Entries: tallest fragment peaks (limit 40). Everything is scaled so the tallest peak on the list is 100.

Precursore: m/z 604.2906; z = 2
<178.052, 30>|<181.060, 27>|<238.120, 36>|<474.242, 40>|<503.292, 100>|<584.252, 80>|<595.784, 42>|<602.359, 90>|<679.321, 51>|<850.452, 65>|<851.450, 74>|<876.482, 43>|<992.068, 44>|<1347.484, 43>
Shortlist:
  GDANTM(+15.99)VNTIR - fairly confident, 90%
PTMs: oxidation on M6
Theoretical neutral mass: 1206.5663 Da
Matched intensity: 44%
Source protein: beta-N-acetylhexosaminidase (Fjoh_2039, A5FIA4)
Order not fixed by the main ion series: G1-N4, T5-M6, N8-R11
Ion assignments:
- y8-NH3++, 474.24
- y4, 503.29
- precursor-NH3++, 595.78
- y5, 602.36
- y7, 850.45

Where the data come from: Source species: Flavobacterium johnsoniae. The sample: strain: CJ1827 (streptomycin-resistant derivative of ATCC 17061); material: cell lysate; medium: Casitone Yeast Extract (CYE); extract: anti-GFP co-immunoprecipitation after DSSO cross-linking. The sample was digested using trypsin. What were the spectra measured on? Q Exactive Plus. These are deconvoluted peaks, so an ion of higher charge, the precursor included, can appear at its 1+ m/z.